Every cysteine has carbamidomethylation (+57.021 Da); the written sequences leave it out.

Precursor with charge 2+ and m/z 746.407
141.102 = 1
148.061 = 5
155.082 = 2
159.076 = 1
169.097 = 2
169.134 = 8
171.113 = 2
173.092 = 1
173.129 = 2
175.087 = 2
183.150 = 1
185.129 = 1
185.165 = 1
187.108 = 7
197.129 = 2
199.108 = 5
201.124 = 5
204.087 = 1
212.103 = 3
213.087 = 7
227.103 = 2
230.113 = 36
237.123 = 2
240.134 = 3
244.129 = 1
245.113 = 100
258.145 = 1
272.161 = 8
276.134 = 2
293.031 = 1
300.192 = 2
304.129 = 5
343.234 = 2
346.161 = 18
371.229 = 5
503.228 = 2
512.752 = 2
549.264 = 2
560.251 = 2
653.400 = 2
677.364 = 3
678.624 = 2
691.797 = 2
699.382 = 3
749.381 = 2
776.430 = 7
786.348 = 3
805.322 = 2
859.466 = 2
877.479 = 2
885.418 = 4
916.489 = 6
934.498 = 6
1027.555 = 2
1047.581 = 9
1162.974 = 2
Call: SAIVKYNASLVTPE
Est. probability: 0.99
Modified residues: none | Elemental formula: C67H110N16O22 | Matched intensity: 59% | Bonds covered: 9 of 13 | From protein: Copper-transporting ATPase 1 (Atp7a, Q64430) | Precursor neutral mass: 1490.799 Da | Order not shown by the fragments: S1-A2, K5-N7, A8-S9
Peak annotations:
141.102 = 1 none
148.061 = 5 y1
155.082 = 2 none
159.076 = 1 b2
169.097 = 2 none
169.134 = 8 none
171.113 = 2 internal-TP-CO
173.092 = 1 none
173.129 = 2 internal-SL-CO
175.087 = 2 none
183.150 = 1 none
185.129 = 1 internal-AI
185.165 = 1 none
187.108 = 7 none
197.129 = 2 none
199.108 = 5 internal-TP
201.124 = 5 internal-SL
204.087 = 1 none
212.103 = 3 none
213.087 = 7 none
227.103 = 2 y2-H2O
230.113 = 36 none
237.123 = 2 none
240.134 = 3 none
244.129 = 1 none
245.113 = 100 y2
258.145 = 1 none
272.161 = 8 b3
276.134 = 2 none
293.031 = 1 none
300.192 = 2 internal-SLV
304.129 = 5 none
343.234 = 2 a4
346.161 = 18 y3
371.229 = 5 b4
503.228 = 2 none
512.752 = 2 none
549.264 = 2 none
560.251 = 2 none
653.400 = 2 none
677.364 = 3 none
678.624 = 2 none
691.797 = 2 none
699.382 = 3 none
749.381 = 2 none
776.430 = 7 b7
786.348 = 3 none
805.322 = 2 none
859.466 = 2 none
877.479 = 2 none
885.418 = 4 none
916.489 = 6 b9-H2O
934.498 = 6 b9
1027.555 = 2 none
1047.581 = 9 b10
1162.974 = 2 none

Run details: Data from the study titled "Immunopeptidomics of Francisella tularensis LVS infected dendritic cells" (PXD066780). The study identifies MHC class II peptides from Francisella tularensis presented by mouse bone marrow-derived dendritic cells infected with the LVS strain or its dsbA deletion mutant, with lipopolysaccharide-stimulated uninfected cells as controls. It also compares the proteomes of in vitro cultured LVS and LVS dsbA mutant bacteria by label-free quantitation. No protease digestion was performed before the peptides were measured. These spectra were measured on Q Exactive.